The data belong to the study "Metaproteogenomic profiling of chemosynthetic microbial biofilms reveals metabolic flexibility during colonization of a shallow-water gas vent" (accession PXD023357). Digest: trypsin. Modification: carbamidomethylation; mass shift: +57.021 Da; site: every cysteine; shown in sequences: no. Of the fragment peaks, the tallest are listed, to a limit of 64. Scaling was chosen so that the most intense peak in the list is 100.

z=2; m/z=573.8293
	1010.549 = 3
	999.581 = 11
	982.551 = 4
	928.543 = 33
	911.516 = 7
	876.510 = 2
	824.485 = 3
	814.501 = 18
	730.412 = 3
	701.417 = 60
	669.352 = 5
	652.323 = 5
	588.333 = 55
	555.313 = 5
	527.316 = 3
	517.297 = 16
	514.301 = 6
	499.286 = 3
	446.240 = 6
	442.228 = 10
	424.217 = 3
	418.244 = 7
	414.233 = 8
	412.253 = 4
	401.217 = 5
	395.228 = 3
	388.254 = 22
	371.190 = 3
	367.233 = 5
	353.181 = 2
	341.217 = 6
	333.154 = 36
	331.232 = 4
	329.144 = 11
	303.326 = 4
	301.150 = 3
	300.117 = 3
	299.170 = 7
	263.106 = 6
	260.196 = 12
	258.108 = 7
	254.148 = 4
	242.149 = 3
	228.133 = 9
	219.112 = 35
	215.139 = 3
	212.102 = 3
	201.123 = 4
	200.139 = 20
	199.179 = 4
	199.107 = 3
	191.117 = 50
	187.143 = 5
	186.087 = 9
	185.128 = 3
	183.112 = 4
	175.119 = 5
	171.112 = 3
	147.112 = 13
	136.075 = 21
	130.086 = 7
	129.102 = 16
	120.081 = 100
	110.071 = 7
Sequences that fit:
- FANLLAEGALK - very strong
Mods: none; Chemical formula: C53H87N13O15; Monoisotopic mass: 1145.6445 Da; Mass error: -0.4 ppm; Explained intensity: 79%; Backbone bonds with an ion: 10 of 10; Measured neutral mass: 1145.644 Da
Fragment annotation: 120.081 [Imm-F]; 129.102 [y1-H2O]; 130.086 [y1-NH3]; 147.112 [y1]; 185.128 [internal-LA]; 186.087 [internal-AN]; 191.117 [a2]; 200.139 [internal-NL-CO]; 219.112 [b2]; 228.133 [internal-NL]; 242.149 [internal-GAL]; 258.108 [internal-AEG]; 260.196 [y2]; 299.170 [internal-ANL]; 329.144 [internal-AEGA]; 331.232 [y3]; 333.154 [b3]; 341.217 [internal-NLL]; 371.190 [internal-LAEG]; 388.254 [y4]; 412.253 [internal-ANLL]; 418.244 [a4]; 446.240 [b4]; 499.286 [y5-H2O]; 517.297 [y5]; 588.333 [y6]; 701.417 [y7]; 814.501 [y8]; 911.516 [y9-NH3]; 928.543 [y9]; 999.581 [y10]